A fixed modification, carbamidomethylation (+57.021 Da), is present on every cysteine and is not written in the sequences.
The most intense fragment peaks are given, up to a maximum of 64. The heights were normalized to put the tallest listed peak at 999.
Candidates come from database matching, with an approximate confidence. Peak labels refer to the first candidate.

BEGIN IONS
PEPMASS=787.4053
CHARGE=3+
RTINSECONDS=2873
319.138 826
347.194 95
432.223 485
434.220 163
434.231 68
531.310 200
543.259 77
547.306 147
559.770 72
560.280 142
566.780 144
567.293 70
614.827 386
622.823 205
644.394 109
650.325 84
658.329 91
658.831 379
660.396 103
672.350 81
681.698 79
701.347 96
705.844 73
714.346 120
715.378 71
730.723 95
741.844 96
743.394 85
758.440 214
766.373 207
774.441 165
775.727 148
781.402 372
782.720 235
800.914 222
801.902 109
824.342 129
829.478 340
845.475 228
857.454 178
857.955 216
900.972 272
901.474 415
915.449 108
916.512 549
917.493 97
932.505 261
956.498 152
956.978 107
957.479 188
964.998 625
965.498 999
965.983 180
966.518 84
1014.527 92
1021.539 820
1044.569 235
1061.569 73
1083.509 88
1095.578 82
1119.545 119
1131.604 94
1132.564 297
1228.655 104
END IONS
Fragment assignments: none
Matches: no confident match

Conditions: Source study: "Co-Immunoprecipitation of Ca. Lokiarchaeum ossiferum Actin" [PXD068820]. Sample from Candidatus Lokiarchaeum ossiferum. Experimental condition: material: formaldehyde-crosslinked cell lysate; treatment: IgG beads (control); extract: immunoprecipitation, on-bead digest. The proteins underwent trypsin digestion. Run on timsTOF HT.